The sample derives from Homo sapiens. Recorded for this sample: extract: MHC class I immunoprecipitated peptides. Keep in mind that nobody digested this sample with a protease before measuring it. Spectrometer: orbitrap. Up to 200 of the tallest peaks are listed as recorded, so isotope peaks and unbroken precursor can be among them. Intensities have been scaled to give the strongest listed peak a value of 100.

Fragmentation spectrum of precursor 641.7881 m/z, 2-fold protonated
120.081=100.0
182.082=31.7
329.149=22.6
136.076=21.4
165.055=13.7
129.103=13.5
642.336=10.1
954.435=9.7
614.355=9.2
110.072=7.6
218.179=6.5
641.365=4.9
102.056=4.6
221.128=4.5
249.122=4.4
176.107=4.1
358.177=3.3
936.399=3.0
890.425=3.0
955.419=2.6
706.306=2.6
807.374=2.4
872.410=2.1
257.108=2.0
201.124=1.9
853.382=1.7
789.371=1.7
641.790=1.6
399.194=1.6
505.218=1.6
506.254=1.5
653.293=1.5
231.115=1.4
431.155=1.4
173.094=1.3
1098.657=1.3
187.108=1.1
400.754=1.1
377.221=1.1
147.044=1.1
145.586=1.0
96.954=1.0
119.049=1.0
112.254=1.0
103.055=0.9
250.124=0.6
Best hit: FTKEM[Oxidation]TAEFY (very strong)
Molecular formula: C59H83N11O19S | Precursor error: +2.3 ppm | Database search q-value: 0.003 | From protein: Transformation/transcription domain-associated protein (TRRAP, Q9Y4A5) | Residues: 3113-3122 | Organism: Homo sapiens | Order not shown by the fragments: F1-T2, T6-E8
Peak assignments: [(102.056, "immonium E"), (120.081, "immonium F"), (136.076, "immonium Y"), (173.094, "internal TA"), (182.082, "y1"), (221.128, "a2"), (231.115, "b2-H2O"), (249.122, "b2"), (250.124, "b2 M+1"), (329.149, "y2"), (377.221, "b3"), (506.254, "b4"), (641.790, "p(2+)"), (653.293, "b5"), (807.374, "b7-H2O"), (890.425, "b8-CH4SO"), (936.399, "b8-H2O"), (954.435, "b8")]